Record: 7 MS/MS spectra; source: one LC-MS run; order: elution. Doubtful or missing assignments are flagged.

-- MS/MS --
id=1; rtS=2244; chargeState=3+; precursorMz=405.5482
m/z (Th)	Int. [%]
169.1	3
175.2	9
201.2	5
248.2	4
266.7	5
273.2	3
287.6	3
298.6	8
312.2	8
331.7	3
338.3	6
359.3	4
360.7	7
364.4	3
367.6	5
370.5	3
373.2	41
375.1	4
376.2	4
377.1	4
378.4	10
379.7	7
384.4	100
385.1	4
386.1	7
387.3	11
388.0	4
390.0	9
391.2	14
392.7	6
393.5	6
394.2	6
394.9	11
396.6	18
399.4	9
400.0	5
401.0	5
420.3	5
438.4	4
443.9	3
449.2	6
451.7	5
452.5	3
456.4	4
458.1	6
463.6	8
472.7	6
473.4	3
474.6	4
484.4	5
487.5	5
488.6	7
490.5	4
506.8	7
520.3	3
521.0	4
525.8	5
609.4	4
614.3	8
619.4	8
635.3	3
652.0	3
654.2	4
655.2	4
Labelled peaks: y1 at 175.2; y2 at 312.2; y3 at 449.2; y4++ at 298.6; b3 at 619.4
Putative peptide: [+229.1629]-FLEM[+15.9949]HHR - 0.65; alternatively none of these - 0.35

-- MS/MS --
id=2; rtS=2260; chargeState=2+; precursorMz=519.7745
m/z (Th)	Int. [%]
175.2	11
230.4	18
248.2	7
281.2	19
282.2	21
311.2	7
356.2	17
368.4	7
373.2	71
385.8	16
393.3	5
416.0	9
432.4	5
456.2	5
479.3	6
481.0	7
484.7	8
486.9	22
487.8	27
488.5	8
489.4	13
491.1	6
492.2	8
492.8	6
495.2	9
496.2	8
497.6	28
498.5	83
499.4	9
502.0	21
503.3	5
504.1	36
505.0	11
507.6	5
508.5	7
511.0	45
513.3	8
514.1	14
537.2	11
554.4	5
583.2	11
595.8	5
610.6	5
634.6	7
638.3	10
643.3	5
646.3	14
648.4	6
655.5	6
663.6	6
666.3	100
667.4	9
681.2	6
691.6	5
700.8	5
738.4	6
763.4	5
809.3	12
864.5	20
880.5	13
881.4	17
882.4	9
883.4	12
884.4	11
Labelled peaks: y1 at 175.2; y3 at 373.2; y6 at 646.3; b1 at 393.3; b3 at 537.2; b4 at 666.3; b5 at 763.4; b6 at 864.5; y3-NH3 at 356.2; b4-H2O at 648.4; a4 at 638.3; p-H2O++ at 511.0; b4 isotope at 667.4
Putative peptide: [+229.1629]-YGSEPTR - 0.60; alternatively none of these - 0.40

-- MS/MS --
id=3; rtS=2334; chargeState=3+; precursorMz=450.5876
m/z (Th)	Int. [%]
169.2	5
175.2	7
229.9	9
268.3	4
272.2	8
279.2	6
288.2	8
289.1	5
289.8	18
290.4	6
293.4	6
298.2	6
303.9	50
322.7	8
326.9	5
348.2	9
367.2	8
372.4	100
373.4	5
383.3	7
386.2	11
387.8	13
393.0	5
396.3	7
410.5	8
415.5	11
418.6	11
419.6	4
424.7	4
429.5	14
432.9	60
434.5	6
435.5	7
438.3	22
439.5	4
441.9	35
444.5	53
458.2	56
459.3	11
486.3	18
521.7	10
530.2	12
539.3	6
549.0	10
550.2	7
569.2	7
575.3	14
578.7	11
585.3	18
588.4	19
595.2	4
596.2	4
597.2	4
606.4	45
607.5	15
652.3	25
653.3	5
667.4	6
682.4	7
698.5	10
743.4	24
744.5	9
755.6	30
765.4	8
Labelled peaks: y1 at 175.2; y2 at 303.9; y4 at 458.2; y4++ at 229.9; y5 at 595.2; y5++ at 298.2; y6 at 652.3; y6++ at 326.9; y7 at 765.4; y7++ at 383.3; y8++ at 432.9; b2 at 486.3; b3 at 585.3; b4 at 698.5; b5 at 755.6; b9++ at 588.4; p-H2O+++ at 444.5; y4 isotope at 459.3; y6 isotope at 653.3
Putative peptide: [+229.1629]-QQVLGHPGER - 0.85; alternatively none of these - 0.15
PTMs: a TMT 6/10/11-plex tag on the N-terminus | Mass error: -0.3 ppm | Bonds covered: 7 of 9 | Order not fixed by the main ion series: Q1-Q2, P7-G8

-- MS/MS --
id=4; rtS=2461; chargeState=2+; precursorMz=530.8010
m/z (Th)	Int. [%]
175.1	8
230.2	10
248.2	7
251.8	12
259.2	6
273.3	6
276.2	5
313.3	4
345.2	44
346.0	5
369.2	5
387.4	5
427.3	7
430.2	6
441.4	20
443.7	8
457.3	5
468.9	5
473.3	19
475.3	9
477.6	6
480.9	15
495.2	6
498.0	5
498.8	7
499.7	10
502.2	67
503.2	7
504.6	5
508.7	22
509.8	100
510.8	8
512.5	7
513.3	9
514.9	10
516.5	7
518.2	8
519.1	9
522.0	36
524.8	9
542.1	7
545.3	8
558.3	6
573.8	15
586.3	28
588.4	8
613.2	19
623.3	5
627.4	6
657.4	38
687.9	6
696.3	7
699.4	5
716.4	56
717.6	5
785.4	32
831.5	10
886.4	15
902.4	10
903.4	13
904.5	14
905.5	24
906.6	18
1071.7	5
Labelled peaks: y1 at 175.1; y2 at 276.2; y4 at 475.3; y5 at 588.4; y6 at 716.4; b1 at 345.2; b2 at 473.3; b3 at 586.3; b4 at 657.4; b5 at 785.4; b6 at 886.4; y2-NH3 at 259.2; y4-H2O at 457.3; y6-NH3 at 699.4; a3 at 558.3; p-H2O++ at 522.0
Putative peptide: [+229.1629]-DQLAQTR - 0.90
PTMs: a TMT 6/10/11-plex tag on the N-terminus | Mass error: -0.1 ppm | Bonds covered: 6 of 6 | Order not fixed by the main ion series: none

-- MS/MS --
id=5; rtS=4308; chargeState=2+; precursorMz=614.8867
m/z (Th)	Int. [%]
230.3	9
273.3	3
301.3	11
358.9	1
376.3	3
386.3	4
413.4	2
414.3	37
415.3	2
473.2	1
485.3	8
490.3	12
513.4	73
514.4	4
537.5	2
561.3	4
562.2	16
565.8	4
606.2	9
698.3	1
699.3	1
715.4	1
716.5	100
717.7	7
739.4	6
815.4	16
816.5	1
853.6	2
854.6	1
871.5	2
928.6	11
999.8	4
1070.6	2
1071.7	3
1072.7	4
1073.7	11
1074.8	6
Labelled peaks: y1 at 376.3; y2 at 490.3; y4 at 716.5; y5 at 815.4; y6 at 928.6; b1 at 301.3; b2 at 414.3; b3 at 513.4; b5 at 739.4; b6 at 853.6; a1 at 273.3; a2 at 386.3; a3 at 485.3; p-H2O++ at 606.2; b2 isotope at 415.3; b3 isotope at 514.4; y5 isotope at 816.5; b6 isotope at 854.6
Putative peptide: [+229.1629]-ALVPENK[+229.1629] - 0.90
PTMs: a TMT 6/10/11-plex tag on the N-terminus and a TMT 6/10/11-plex tag on K7 | Mass error: -0.3 ppm | Bonds covered: 5 of 6 | Order not fixed by the main ion series: P4-E5

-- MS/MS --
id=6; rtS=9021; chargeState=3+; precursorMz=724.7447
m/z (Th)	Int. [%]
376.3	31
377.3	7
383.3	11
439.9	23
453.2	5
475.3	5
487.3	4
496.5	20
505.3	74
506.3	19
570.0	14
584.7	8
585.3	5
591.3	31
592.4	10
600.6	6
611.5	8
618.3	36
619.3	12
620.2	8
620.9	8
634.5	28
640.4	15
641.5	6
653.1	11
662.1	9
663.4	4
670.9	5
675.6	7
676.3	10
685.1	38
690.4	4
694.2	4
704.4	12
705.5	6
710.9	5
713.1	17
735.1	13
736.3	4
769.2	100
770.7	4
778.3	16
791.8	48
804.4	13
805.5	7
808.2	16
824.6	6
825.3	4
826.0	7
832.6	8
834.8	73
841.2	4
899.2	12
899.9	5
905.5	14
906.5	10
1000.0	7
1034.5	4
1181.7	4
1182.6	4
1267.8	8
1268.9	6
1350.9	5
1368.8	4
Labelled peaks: none
Putative peptide: none found

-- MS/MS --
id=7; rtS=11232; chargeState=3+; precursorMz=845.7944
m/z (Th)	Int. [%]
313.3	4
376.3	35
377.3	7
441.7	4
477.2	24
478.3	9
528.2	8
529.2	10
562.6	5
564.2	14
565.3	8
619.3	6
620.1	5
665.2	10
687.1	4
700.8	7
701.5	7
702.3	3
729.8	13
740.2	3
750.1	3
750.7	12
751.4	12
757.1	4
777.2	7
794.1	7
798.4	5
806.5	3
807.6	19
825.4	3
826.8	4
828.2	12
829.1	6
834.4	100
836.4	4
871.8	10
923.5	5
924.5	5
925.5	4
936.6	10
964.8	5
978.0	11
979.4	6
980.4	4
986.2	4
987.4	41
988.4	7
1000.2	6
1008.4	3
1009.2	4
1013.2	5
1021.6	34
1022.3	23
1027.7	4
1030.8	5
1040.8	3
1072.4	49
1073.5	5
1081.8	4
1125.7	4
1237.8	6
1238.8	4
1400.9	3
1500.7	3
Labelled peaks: y1 at 376.3; y2 at 477.2; y3 at 564.2; y4 at 665.2; y6 at 923.5; b9 at 1237.8; b9++ at 619.3; b10++ at 700.8; b11++ at 750.7; b13++ at 871.8; b3-NH3 at 528.2; b15-H2O++ or b15-NH3++ at 978.0; y15-H2O++ or y15-NH3++ at 987.4; y1 isotope at 377.3; y2 isotope at 478.3; b9 isotope at 1238.8
Putative peptide: [+229.1629]-SLDPTAYFIYVIEETSTK[+229.1629] - 0.95
PTMs: a TMT 6/10/11-plex tag on the N-terminus and a TMT 6/10/11-plex tag on K18 | Mass error: +2.1 ppm | Bonds covered: 9 of 17 | Order not fixed by the main ion series: S1-I9

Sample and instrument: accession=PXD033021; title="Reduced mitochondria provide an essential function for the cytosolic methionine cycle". Sampled organism(s): Paratrimastix pyriformis. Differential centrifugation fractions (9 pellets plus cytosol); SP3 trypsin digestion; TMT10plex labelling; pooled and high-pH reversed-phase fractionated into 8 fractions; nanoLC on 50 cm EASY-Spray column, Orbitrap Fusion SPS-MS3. Recorded for this sample: material: cells; tmt channels: differential centrifugation subcellular fractions (LOPIT). Digestion enzyme: trypsin. Data were collected with CID fragmentation on Orbitrap Fusion. MS2 resolution: low (0.5 m/z tolerance).